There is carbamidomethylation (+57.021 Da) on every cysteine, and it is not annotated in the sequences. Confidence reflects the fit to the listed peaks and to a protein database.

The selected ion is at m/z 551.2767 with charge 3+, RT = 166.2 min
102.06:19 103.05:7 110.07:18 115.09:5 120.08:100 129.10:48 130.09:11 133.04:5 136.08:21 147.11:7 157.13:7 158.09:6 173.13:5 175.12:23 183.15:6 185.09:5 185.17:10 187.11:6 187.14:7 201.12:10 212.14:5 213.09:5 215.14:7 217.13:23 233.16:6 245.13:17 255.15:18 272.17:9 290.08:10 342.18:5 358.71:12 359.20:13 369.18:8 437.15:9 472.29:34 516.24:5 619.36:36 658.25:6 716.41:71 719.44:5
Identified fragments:
| m/z | ion |
|---|---|
| 175.12 | y1+ +R |
| 272.17 | y2+ +P |
| 359.20 | y3+ +S |
| 472.29 | y4+ +L |
| 619.36 | y5+ +F |
| 716.41 | y6+ +P |
| 358.71 | y6++ |
| 158.09 | y1-NH3+ |
| 255.15 | y2-NH3+ |
| 342.18 | y3-NH3+ |
| 369.18 | b3-H2O+ |
| 185.09 | b3-H2O++ |
| 658.25 | b5-H2O+ |
| 102.06 | a1+ |
| 173.13 | internal LS-CO |
| 201.12 | internal LS |
| 217.13 | internal PF-CO |
| 245.13 | internal PF |
| 290.08 | internal CE |
| 437.15 | internal CEF |
| 120.08 | Imm-F |
| 133.04 | Imm-C(cam) |
Candidates, best first: {"EEKCEFLPFLSPR": "firm, 99%"}
Modifications: only the fixed ones
Share of listed intensity explained: 71%
Bond coverage: 6 of 12
Protein: Dihydropyrimidine dehydrogenase [NADP(+)] (DPYD, Q12882)
Location: 382-394
Protein's organism: Homo sapiens
Neutral mass: 1650.808 Da
Order not shown by the fragments: E1-L7

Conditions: This sample is of Homo sapiens origin. Recorded for this sample: material: peripheral blood mononuclear cells; treatment: untreated control; extract: cytoplasmic proteins; method: LC-MS/MS, Q Exactive. Protease for the digest: trypsin. Peptides were fragmented with HCD.